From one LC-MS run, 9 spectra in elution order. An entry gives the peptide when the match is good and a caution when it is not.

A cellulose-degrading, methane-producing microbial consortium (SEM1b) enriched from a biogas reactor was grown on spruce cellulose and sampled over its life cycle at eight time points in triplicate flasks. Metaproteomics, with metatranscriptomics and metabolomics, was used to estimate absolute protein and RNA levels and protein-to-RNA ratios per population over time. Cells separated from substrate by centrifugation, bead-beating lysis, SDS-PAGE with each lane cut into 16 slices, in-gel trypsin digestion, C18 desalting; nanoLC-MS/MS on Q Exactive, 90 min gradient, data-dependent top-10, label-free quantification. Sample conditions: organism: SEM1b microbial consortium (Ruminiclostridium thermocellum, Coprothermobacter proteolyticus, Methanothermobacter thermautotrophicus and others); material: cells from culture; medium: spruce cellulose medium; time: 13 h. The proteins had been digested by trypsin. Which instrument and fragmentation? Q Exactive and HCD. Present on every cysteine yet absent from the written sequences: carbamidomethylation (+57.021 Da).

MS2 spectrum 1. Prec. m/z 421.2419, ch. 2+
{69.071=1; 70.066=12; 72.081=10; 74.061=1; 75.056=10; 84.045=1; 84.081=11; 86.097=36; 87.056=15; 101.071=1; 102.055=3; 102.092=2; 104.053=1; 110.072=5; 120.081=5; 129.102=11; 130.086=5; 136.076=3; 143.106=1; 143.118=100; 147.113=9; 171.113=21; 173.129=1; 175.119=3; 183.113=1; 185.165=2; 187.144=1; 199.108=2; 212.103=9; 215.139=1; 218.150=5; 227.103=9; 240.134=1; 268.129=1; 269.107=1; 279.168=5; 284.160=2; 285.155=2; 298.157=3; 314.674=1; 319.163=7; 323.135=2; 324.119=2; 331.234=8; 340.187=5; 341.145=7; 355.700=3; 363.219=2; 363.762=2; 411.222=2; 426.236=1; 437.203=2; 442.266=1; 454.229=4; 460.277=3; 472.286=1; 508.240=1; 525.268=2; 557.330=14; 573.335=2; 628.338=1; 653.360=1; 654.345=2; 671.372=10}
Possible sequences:
- GINPEIAK | probable, 95%
Calculated mass: 840.4705 Da
Cleavages seen: 6 of 7
Labelled peaks: 147.113 y1, 218.150 y2, 331.234 y3, 460.277 y4, 557.330 y5, 279.168 y5(2+), 671.372 y6, 171.113 b2, 285.155 b3, 129.102 y1-18, 130.086 y1-17, 442.266 y4-18, 653.360 y6-18, 654.345 y6-17, 268.129 b3-17, 143.118 a2, 199.108 internal-PE-28, 212.103 internal-NP, 227.103 internal-PE, 323.135 internal-NPE-18, 340.187 internal-PEI, 341.145 internal-NPE, 411.222 internal-PEIA, 454.229 internal-INPE, 70.066 imm(P), 84.045 imm(E-18), 84.081 imm(K-17), 86.097 imm(L/I), 87.056 imm(N), 102.055 imm(E)

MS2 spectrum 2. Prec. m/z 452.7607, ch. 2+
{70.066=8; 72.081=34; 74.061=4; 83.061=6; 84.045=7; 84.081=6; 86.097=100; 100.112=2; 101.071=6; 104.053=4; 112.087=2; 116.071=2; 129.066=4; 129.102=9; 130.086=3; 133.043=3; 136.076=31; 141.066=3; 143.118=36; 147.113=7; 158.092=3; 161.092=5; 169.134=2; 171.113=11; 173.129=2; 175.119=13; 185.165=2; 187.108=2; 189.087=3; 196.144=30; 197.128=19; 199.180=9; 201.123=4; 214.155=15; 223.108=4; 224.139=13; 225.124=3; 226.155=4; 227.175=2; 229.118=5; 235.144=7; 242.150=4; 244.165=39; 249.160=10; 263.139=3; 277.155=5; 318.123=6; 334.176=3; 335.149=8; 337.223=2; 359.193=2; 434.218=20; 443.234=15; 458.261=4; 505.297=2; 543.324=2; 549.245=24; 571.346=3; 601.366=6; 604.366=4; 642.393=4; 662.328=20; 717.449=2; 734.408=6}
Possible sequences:
- AVYIVDPK | probable, 95%
Calculated mass: 903.5066 Da
Cleavages seen: 6 of 7
Labelled peaks: 147.113 y1, 244.165 y2, 359.193 y3, 458.261 y4, 571.346 y5, 734.408 y6, 171.113 b2, 334.176 b3, 129.102 y1-18, 130.086 y1-17, 226.155 y2-18, 143.118 a2, 235.144 internal-VY-28, 249.160 internal-YI-28, 263.139 internal-VY, 277.155 internal-YI, 70.066 imm(P), 72.081 imm(V), 84.081 imm(K-17), 86.097 imm(L/I), 136.076 imm(Y)

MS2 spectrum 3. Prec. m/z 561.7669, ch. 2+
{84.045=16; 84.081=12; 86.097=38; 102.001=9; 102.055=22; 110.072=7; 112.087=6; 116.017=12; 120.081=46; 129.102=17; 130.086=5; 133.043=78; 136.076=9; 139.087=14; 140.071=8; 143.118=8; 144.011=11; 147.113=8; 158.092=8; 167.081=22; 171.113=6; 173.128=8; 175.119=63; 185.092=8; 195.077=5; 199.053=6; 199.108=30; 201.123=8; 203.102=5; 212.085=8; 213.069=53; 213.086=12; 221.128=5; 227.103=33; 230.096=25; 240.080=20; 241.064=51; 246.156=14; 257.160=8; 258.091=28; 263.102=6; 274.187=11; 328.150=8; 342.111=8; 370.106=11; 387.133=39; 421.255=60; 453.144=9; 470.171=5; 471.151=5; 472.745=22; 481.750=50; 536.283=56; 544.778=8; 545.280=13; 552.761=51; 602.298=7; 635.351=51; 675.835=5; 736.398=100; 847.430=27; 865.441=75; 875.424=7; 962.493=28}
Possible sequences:
- CPEELTAFR | possible, 55%
Labelled peaks: 175.119 y1, 736.398 y6, 865.441 y7, 962.493 y8, 481.750 y8(2+), 258.091 b2, 387.133 b3, 158.092 y1-17, 847.430 y7-18, 472.745 y8-18(2+), 240.080 b2-18, 133.043 a1, 230.096 a2, 552.761 precursor-18(2+), 199.108 internal-PE-28, 227.103 internal-PE, 84.045 imm(E-18), 86.097 imm(L/I), 102.055 imm(E), 112.087 imm(R-17), 120.081 imm(F)

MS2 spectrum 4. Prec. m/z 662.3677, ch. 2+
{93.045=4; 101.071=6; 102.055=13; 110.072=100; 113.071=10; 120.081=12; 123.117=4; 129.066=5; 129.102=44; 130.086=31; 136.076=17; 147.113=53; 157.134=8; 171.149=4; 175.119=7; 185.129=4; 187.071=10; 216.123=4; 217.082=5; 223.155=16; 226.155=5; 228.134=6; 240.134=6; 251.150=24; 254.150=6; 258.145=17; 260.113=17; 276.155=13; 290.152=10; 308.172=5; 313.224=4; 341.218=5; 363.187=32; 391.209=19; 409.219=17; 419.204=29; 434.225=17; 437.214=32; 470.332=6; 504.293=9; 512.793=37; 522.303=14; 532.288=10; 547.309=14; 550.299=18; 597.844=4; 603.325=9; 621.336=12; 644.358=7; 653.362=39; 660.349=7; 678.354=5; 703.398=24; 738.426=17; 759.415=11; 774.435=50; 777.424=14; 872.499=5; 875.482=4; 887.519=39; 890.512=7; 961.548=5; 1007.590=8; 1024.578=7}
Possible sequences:
- [Acetyl]-KEHLIAQVSEK | possible, 50%
- K[Acetyl]ELHIAQVSEK | unlikely, 5%
Labelled peaks (best match): 147.113 y1, 276.155 y2, 363.187 y3, 774.435 y7, 887.519 y8, 1024.578 y9, 512.793 y9(2+), 437.214 b3, 550.299 b4, 961.548 b8, 129.102 y1-18, 130.086 y1-17, 258.145 y2-18, 419.204 b3-18, 532.288 b4-18, 409.219 a3, 522.303 a4, 653.362 precursor-18(2+), 157.134 internal-IA-28, 185.129 internal-IA, 217.082 internal-SE, 223.155 internal-HL-28, 228.134 internal-QV, 251.150 internal-HL, 101.071 imm(Q), 102.055 imm(E), 110.072 imm(H)

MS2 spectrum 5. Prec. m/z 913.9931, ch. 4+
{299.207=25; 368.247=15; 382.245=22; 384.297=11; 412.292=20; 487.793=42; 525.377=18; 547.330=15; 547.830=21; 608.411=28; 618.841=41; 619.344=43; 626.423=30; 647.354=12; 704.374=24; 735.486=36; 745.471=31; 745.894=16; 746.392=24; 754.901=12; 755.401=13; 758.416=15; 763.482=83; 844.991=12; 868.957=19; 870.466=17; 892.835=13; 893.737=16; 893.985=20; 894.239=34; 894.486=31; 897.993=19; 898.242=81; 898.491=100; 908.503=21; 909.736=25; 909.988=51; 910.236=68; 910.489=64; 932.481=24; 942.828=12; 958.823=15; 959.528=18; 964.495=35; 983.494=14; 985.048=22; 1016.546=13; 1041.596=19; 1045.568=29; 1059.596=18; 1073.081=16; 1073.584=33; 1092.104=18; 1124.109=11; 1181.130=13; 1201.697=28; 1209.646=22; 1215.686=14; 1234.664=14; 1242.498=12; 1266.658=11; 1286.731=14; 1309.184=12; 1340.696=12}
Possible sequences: unknown

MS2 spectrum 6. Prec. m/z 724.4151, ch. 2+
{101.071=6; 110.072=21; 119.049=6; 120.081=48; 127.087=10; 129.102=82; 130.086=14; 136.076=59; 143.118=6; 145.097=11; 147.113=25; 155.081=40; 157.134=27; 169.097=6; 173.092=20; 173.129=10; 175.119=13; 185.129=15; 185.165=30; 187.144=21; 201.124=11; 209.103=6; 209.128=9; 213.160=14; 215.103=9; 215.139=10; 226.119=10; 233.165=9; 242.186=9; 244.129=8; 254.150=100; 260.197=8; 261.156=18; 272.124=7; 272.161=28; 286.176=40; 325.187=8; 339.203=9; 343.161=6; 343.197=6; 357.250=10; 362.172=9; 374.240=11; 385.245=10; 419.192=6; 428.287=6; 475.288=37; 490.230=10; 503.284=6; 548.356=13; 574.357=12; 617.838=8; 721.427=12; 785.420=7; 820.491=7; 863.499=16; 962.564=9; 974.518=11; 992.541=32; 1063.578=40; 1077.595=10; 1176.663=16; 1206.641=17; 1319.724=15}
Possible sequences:
- ATVIAGDVFVTLNK | confident, 99%
Calculated mass: 1446.8082 Da
Cleavages seen: 11 of 13
Labelled peaks: 147.113 y1, 261.156 y2, 374.240 y3, 475.288 y4, 574.357 y5, 721.427 y6, 820.491 y7, 992.541 y9, 1063.578 y10, 1176.663 y11, 173.092 b2, 272.161 b3, 385.245 b4, 129.102 y1-18, 130.086 y1-17, 244.129 y2-17, 155.081 b2-18, 254.150 b3-18, 145.097 a2, 357.250 a4, 157.134 internal-IA-28, 173.129 internal-TV-28, 185.129 internal-IA, 185.165 internal-VI-28, 187.144 internal-TL-28, 201.124 internal-TV, 213.160 internal-VI, 215.103 internal-DV, 215.139 internal-TL, 272.124 internal-GDV, 343.161 internal-AGDV, 362.172 internal-DVF, 419.192 internal-GDVF, 120.081 imm(F)
Probably co-isolated: KLEDVTVDFLIR (2+), giving 175.119 y1, 242.186 b2, 548.356 y4, 863.499 y7, 962.564 y8, 1077.595 y9, 1206.641 y10, 1319.724 y11

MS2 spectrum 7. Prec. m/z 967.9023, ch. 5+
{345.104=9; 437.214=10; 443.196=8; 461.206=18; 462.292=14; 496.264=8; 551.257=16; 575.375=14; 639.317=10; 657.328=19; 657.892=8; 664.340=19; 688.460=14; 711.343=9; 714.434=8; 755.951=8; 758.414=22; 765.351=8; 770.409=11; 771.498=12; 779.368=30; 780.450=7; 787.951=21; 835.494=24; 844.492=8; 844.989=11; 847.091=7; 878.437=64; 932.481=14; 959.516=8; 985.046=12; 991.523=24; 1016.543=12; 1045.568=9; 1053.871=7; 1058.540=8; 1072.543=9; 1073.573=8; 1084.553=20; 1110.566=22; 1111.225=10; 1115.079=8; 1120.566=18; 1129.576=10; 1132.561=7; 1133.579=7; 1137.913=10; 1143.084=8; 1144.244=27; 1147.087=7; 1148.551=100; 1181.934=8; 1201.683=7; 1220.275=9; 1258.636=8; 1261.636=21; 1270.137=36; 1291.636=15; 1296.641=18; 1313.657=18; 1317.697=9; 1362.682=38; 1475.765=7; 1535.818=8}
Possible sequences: not identified

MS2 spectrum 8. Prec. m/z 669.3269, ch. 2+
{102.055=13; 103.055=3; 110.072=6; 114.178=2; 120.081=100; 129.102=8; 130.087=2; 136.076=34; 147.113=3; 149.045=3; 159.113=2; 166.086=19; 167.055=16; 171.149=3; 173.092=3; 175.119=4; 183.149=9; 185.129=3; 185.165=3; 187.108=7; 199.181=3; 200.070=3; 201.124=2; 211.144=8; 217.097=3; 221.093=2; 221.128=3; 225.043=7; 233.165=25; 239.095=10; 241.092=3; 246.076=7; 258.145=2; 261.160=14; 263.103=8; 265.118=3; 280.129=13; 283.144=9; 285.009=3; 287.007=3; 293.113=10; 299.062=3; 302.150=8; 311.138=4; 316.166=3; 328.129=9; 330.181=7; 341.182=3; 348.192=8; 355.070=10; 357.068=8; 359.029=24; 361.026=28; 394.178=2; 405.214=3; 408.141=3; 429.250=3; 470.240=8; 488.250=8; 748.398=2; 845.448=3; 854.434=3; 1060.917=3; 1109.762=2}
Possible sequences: unknown

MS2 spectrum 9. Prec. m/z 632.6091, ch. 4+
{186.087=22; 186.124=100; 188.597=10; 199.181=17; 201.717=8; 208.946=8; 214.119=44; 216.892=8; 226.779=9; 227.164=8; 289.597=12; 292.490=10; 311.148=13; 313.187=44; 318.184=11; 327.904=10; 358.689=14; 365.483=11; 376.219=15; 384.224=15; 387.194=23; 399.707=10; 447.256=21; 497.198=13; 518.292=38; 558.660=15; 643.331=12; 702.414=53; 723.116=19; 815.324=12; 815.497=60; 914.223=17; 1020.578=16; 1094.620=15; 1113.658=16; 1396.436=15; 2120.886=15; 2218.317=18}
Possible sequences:
- NVVAAGFGGQGVMLLGQILALAATQK | probable, 90%
Calculated mass: 2526.3992 Da
Cleavages seen: 9 of 25
Labelled peaks: 376.219 y3, 447.256 y4, 518.292 y5, 702.414 y7, 815.497 y8, 1113.658 y11, 214.119 b2, 313.187 b3, 384.224 b4, 186.124 a2, 186.087 internal-GQ